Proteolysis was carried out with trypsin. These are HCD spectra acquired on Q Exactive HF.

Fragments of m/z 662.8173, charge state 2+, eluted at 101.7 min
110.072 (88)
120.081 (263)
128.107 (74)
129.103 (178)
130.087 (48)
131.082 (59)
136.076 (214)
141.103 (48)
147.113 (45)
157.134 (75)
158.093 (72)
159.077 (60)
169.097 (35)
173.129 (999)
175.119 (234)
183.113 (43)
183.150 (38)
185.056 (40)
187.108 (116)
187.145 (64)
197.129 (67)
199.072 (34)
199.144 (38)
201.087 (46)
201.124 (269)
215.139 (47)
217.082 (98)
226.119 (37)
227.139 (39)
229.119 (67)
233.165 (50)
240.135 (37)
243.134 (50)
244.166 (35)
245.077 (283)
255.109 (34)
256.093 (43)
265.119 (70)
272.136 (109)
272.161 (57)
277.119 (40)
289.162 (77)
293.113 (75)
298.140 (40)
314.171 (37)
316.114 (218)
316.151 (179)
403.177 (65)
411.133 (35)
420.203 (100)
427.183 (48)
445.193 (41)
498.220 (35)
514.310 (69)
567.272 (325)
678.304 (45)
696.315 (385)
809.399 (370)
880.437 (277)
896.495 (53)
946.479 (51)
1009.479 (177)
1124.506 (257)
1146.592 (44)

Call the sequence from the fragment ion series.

At charge 2+, a precursor m/z of 662.8173 gives a neutral mass of 1323.620 Da.

The y series is read from the C-terminus and starts from water plus a proton (19.018):
y1 175.119: +156.101 = R
y2 289.162: +114.043 = N
y3 420.203: +131.041 = M
y4 567.272: +147.069 = F
y5 696.315: +129.043 = E
y6 809.399: +113.084 = L/I
y7 880.437: +71.038 = A
y8 1009.479: +129.042 = E
y9 1124.506: +115.027 = D
Delta mass, final y ion to intact peptide (MH+): 200.12 = a gap (could be L/I + S, or T + V, in either order)

b series, reading in from the N-terminus, initial value a proton (1.007):
b2 201.124: +200.117 = a gap (could be L/I + S, or T + V, in either order)
b3 316.151: +115.027 = D
b4 445.193: +129.042 = E

So far the sequence reads (200.117 Da)DEALEFMNR, with masses in place of the unread parts. L = Leu or Ile.

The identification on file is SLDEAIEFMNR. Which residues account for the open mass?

SL accounts for the 200.117 gap (calc. 200.116).
The peptide's calculated mass is 1323.613 Da.

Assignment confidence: firm
What each peak is: 173.129 is a2; 696.315 is y5; 809.399 is y6; 567.272 is y4; 245.077 is int(DE); 880.437 is y7; 201.124 is b2; 120.081 is immonium F; 1124.506 is y9; 175.119 is y1; 316.114 is int(DEA); 316.151 is b3; 1009.479 is y8; 272.136 is y2-NH3; 420.203 is y3; 217.082 is int(DE-CO); 289.162 is y2; 158.093 is y1-NH3; 229.119 is int(LD); 403.177 is y3-NH3; 243.134 is int(IE); 427.183 is b4-H2O; 215.139 is int(IE-CO); 201.087 is int(EA); 678.304 is y5-H2O; 183.113 is b2-H2O; 445.193 is b4; 298.140 is b3-H2O; 277.119 is int(EF); 314.171 is int(EAI); 498.220 is b5-H2O